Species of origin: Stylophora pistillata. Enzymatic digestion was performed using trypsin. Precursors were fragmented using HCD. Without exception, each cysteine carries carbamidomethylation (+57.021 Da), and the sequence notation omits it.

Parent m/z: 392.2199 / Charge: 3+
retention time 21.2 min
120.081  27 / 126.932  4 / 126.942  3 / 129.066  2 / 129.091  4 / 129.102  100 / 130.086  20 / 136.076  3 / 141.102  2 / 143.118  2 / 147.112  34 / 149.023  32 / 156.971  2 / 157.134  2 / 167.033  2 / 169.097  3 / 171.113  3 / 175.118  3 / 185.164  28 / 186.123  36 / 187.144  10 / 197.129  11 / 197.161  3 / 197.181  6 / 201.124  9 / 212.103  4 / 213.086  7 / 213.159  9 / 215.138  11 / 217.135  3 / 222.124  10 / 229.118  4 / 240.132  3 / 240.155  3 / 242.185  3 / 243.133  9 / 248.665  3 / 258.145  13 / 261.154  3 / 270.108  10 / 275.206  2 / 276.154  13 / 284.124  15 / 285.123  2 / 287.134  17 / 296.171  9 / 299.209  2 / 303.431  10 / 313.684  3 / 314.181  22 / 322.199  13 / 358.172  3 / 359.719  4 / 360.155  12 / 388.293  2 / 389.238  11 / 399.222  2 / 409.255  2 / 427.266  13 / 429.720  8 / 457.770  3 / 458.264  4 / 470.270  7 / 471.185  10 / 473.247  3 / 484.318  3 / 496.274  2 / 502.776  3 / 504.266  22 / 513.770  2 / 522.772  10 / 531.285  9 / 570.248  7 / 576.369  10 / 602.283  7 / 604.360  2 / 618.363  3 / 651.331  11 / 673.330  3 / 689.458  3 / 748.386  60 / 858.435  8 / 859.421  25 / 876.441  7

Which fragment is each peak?
147.112 y1 | 276.154 y2 | 389.238 y3 | 504.266 y4 | 651.331 y5 | 748.386 y6 | 876.441 y7 | 502.776 y8 2+ | 531.285 y9 2+ | 171.113 b2 | 299.209 b3 | 427.266 b4 | 129.102 y1-H2O | 130.086 y1-NH3 | 258.145 y2-H2O | 858.435 y7-H2O | 859.421 y7-NH3 | 429.720 y7-H2O 2+ | 522.772 y9-NH3 2+ | 141.102 b3-H2O 2+ | 409.255 b4-H2O | 143.118 a2 | 314.181 int(GKQ) | 360.155 int(PFD) | 602.283 int(PFDIE) | 120.081 immonium F

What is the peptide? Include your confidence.
#1 LGKQPFDIEK (0.99)